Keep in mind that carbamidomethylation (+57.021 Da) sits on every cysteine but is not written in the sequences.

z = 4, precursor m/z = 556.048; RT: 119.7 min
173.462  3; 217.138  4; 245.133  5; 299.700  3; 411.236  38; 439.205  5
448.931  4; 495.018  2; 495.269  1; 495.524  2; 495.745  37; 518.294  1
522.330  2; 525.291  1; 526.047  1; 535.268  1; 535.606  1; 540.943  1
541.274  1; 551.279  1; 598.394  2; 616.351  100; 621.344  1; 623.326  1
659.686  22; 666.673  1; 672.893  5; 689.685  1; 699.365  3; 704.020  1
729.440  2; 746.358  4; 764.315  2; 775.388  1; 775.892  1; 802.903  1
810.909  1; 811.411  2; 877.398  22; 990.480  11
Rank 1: MIPCDFLIPVQT(fo)QHPIRK
Confidence: doubtful
Neutral mass: 2220.163 Da
Matched peaks:
  217.138 a2
  245.133 b2
  411.236 y10+++
  448.931 y11+++
  495.018 y16++++
  495.269 y16++++ 13C
  495.524 y16++++ 13C2
  518.294 y8++
  616.351 y10++
  659.686 y16+++
  672.893 y11++
  729.440 y12++
  746.358 int(PCDFLI)
  764.315 b6
  877.398 b7
  990.480 b8

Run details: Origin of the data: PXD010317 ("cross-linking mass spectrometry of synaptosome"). The sample is from Mus musculus. Synaptosomes/microsomes isolated by sucrose-gradient centrifugation, cross-linked with 1 mM DSSO, reduced, alkylated, Lys-C/trypsin digested, SCX fractionated; C18 reversed-phase LC on Orbitrap with CID-MS2-MS3-ETD-MS2 acquisition. Sample details: run type: fraction series; strain: C57BL/6; material: cerebellum; extract: synaptosome fraction; treatment: DSSO cross-linking; fraction: SCX fraction 19. Peptides were generated by digestion with trypsin. How were the spectra acquired? On LTQ Orbitrap Elite, using CID.